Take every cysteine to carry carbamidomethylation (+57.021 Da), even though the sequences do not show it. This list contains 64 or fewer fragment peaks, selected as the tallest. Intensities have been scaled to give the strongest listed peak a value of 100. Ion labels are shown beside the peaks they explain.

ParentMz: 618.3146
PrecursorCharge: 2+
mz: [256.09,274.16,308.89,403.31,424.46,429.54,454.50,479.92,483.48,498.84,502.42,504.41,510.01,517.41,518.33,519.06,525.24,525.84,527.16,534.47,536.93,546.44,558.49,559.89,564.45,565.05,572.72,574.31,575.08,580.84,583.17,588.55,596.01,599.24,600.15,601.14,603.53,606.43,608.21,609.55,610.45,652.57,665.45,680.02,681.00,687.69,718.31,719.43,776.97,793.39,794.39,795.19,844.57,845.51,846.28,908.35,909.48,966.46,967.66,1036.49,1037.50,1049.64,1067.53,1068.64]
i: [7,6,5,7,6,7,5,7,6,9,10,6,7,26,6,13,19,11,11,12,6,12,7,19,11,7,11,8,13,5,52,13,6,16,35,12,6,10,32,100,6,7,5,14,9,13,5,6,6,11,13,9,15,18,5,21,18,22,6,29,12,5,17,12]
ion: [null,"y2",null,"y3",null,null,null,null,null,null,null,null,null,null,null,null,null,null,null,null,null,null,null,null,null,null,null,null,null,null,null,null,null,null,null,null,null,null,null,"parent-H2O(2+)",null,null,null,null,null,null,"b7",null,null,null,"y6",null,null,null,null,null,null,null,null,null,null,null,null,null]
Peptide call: VVGADLYN[Deamidated]EVR - 85%
Elemental formula: C54H86N14O19 | Precursor error: -3.8 ppm | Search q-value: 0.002 | Protein's organism: Serendipita vermifera | Observed mass: 1234.615 Da | Order not shown by the fragments: V1-D5, L6-Y7, V10-R11

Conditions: Biological source: Serendipita vermifera MAFF 305830. Digestion was done with trypsin. The fragment scans are low resolution (about ±0.5 m/z).